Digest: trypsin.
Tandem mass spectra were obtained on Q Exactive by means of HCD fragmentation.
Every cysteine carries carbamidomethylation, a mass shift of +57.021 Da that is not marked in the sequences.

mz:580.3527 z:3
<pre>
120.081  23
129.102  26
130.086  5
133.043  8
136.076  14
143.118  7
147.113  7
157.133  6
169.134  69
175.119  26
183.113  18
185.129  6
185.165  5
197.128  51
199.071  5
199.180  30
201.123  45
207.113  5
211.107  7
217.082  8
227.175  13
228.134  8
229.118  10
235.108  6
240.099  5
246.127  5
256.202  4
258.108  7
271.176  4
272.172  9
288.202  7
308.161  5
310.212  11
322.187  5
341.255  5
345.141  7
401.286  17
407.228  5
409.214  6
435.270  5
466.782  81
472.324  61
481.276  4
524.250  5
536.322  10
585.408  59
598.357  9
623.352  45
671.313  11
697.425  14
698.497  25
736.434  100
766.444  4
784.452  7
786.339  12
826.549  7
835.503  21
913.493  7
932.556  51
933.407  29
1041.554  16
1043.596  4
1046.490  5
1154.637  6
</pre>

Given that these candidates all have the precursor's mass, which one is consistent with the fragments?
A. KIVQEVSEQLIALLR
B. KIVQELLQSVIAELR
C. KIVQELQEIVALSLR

Selected: A, KIVQEVSEQLIALLR. Matched b and y fragment ions: 14 for A, 4 for B and 4 for C.

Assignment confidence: confident, 99%
Identified fragments: y1 175.12, y2-NH3 271.18, y2 288.20, b3 341.26, SEQ internal 345.14, y3 401.29, y4 472.32, y5 585.41, b5 598.36, b6 697.43, y6 698.50, b7-H2O 766.44, b7 784.45, y7 826.55, b8 913.49, b9 1041.55, b10 1154.64